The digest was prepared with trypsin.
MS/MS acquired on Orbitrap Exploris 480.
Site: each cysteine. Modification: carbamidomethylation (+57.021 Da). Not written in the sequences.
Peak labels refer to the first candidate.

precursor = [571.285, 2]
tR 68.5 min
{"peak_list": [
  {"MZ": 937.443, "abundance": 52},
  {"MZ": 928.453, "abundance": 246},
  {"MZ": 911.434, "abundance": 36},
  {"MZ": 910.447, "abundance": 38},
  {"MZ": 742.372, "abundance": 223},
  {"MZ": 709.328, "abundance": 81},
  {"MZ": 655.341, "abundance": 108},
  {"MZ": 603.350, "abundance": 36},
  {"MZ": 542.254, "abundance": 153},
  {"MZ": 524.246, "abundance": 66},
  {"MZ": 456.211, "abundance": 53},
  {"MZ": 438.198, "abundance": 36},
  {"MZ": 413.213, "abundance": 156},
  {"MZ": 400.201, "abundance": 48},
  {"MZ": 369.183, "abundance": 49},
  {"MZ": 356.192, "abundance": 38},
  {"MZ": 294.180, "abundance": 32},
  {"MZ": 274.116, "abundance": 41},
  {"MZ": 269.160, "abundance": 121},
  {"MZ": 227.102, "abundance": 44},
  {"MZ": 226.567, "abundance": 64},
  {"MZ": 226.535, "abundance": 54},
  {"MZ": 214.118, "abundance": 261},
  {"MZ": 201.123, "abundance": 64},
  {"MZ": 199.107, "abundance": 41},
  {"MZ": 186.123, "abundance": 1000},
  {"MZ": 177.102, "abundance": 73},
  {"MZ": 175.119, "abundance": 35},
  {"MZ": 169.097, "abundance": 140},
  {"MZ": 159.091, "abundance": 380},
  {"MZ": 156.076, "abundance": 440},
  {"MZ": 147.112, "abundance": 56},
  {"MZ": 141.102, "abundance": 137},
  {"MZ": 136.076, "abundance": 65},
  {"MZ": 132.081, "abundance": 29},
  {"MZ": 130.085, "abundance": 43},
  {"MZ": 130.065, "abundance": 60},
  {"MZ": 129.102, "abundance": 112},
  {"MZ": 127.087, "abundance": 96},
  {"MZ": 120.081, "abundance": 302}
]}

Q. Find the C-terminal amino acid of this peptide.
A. Residue: histidine (H).

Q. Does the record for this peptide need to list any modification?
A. No, there is none to report.

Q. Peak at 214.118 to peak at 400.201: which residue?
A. Subtraction gives 186.083, which matches the residue mass of tryptophan (W) (186.079).

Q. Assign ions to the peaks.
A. y1 at 156.076, y2 at 269.160, y3 at 356.192, y4 at 413.213, y5 at 542.254, y6 at 655.341, y7 at 742.372, y8 at 928.453, b2 at 214.118, b3 at 400.201, y5-H2O at 524.246, y8-H2O at 910.447, a2 at 186.123, internal-SI at 201.123, internal-WS at 274.116, imm(W) at 159.091

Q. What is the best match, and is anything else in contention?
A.
1) NVWSIEGSLH (firm, 99%)

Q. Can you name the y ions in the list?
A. y1, y2, y3, y4, y5, y6, y7 and y8.

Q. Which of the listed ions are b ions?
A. b2 and b3.

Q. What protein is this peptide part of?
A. ABC-type dipeptide transport system, periplasmic component (Ferpe_1837, H9UEE5), residues 471 to 480.

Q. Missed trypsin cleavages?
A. Zero.